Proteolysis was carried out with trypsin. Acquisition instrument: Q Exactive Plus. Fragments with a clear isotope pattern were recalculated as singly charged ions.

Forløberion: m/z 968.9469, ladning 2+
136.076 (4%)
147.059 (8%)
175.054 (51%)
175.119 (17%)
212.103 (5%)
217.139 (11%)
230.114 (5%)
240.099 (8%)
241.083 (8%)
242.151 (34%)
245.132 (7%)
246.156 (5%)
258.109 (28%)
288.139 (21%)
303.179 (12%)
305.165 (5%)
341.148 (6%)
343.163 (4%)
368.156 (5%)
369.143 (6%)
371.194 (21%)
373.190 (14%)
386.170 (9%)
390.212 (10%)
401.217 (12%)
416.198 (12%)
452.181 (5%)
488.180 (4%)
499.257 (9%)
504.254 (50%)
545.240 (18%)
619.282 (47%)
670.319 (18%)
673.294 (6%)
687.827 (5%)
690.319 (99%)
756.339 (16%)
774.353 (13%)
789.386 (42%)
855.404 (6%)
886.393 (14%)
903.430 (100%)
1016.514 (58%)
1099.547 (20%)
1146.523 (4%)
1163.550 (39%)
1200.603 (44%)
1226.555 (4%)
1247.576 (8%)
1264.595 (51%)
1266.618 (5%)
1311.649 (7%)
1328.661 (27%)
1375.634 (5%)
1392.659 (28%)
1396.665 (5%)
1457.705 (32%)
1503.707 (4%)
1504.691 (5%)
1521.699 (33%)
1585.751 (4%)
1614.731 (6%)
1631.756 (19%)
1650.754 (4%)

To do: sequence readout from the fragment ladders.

From precursor m/z 968.9469 and charge 2+, the neutral mass comes to 1935.879 Da.

The y ladder begins at 19.018 (water plus a proton) and is read from the C-terminus:
y1 175.119: +156.101 = R
y2 246.156: +71.037 = A
y3 303.179: +57.023 = G
y4 390.212: +87.033 = S
y5 504.254: +114.042 = N
y6 619.282: +115.028 = D
y7 690.319: +71.037 = A
y8 789.386: +99.067 = V
y9 903.430: +114.044 = N
y10 1016.514: +113.084 = L/I
y11 1163.550: +147.036 = M(+15.99)
y12 1264.595: +101.045 = T
y13 1392.659: +128.064 = Q
y14 1521.699: +129.040 = E
Step from the final y ion to the whole peptide (MH+): 415.19 = an unresolved gap

Reading from the N-terminal end, the b series starts at a proton (1.007):
b(n) 175.054: +174.047 = possibly S + S
b(n) 288.139: +113.085 = L/I
b(n) 416.198: +128.059 = Q
b(n) 545.240: +129.042 = E
b(n) 673.294: +128.054 = Q
b(n) 774.353: +101.059 = T
b(n) 1247.576: +473.223 = an unresolved gap

From these steps alone: [174.047 Da]LQEQTM(ox)LNVADNSGAR. Any L could be I.

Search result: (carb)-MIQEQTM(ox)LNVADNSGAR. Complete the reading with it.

(carb)-M accounts for the 174.047 gap (calc. 174.046).
Peptide mass: 1935.878 Da (calculated).

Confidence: 0.85
Marked peaks: y1+ = 175.119, y2+ = 246.156, y3+ = 303.179, y4+ = 390.212, y5+ = 504.254, y6+ = 619.282, y7+ = 690.319, y8+ = 789.386, y9+ = 903.430, y10+ = 1016.514, y11+ = 1163.550, y12+ = 1264.595, y13+ = 1392.659, y14+ = 1521.699, b1+ = 175.054, b2+ = 288.139, b3+ = 416.198, b4+ = 545.240, b5+ = 673.294, b6+ = 774.353, b10+ = 1247.576, y11-CH4SO+ = 1099.547, y11-NH3+ = 1146.523, y12-CH4SO+ = 1200.603, y13-CH4SO+ = 1328.661, y13-NH3+ = 1375.634, y13-H2O++ = 687.827, y14-CH4SO+ = 1457.705, y15-CH4SO+ = 1585.751, y15-H2O+ = 1631.756, b6-H2O+ = 756.339, a1+ = 147.059, internal QT-H2O = 212.103, internal QT = 230.114, internal QE-H2O = 240.099, internal IQ = 242.151, internal QE = 258.109, internal QEQ-H2O = 368.156, internal IQE = 371.194, internal QEQ = 386.170, internal IQEQ = 499.257